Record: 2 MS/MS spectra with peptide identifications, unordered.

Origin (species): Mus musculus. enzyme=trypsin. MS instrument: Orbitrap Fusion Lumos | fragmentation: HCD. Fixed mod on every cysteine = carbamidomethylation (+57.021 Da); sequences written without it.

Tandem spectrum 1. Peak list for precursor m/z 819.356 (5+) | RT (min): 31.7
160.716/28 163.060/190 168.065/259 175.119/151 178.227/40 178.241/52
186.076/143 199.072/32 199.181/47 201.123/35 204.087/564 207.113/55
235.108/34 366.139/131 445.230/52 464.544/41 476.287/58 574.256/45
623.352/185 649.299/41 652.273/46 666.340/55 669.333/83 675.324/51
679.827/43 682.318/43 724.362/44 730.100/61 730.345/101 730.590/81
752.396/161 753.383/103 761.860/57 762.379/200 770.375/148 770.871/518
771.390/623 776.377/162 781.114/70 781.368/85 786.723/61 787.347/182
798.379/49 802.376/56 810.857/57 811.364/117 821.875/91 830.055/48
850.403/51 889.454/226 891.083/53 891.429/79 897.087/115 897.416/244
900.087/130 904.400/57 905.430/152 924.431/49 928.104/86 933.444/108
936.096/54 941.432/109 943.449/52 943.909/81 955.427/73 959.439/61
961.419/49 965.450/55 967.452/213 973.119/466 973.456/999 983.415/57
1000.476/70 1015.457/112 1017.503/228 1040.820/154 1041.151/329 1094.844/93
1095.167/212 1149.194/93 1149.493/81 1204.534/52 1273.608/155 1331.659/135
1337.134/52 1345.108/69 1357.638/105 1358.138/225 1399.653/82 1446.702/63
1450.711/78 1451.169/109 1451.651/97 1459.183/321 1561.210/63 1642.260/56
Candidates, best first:
1) LDCRHEN[Glycan:HexNAc2Hex6]NTKDNSIQHEFSLTR (prob. 0.90)
Matched intensity: 46%; Protein's organism: Mus musculus
Marked peaks:
168.065 → oxonium HexNAc-2H2O
175.119 → y1
186.076 → oxonium HexNAc-H2O
201.123 → a2
204.087 → oxonium HexNAc
366.139 → oxonium HexHexNAc
445.230 → y7++
476.287 → y4
623.352 → y5
666.340 → y11++
682.318 → b5
730.100 → Y1++++
730.345 → Y1++++ isotope
730.590 → Y1++++ 2nd isotope
752.396 → y6
889.454 → y7
905.430 → Y0+++
973.119 → Y1+++
973.456 → Y1+++ isotope
1000.476 → y8-NH3
1017.503 → y8
1040.820 → Y2+++
1041.151 → Y2+++ isotope
1094.844 → Y3+++
1331.659 → y11
1357.638 → Y0++
1358.138 → Y0++ isotope
1446.702 → y12
1459.183 → Y1++

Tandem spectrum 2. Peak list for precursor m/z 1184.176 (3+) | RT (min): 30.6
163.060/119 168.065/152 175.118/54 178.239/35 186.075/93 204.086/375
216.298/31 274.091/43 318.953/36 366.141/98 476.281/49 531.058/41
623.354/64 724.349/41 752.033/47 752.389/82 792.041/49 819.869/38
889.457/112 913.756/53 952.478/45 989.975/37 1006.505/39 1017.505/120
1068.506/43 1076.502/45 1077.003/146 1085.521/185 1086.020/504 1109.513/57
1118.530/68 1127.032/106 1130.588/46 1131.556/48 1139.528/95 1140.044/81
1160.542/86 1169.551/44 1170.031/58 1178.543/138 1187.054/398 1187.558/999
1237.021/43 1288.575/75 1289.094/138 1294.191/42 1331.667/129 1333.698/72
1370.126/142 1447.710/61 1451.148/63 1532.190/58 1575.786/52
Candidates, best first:
1) HEN[Glycan:HexNAc2Hex6]NTKDNSIQHEFSLTR with an M+2 precursor (prob. 0.90)
Matched intensity: 62%; Protein's organism: Mus musculus
Marked peaks:
168.065 → oxonium HexNAc-2H2O
175.118 → y1
186.075 → oxonium HexNAc-H2O
204.086 → oxonium HexNAc
366.141 → oxonium HexHexNAc
476.281 → y4
623.354 → y5
724.349 → b6
752.389 → y6
889.457 → y7
952.478 → y16++
1017.505 → y8
1085.521 → Y0++
1086.020 → Y0++ isotope
1130.588 → y9
1187.054 → Y1++
1187.558 → Y1++ isotope
1288.575 → Y2++
1331.667 → y11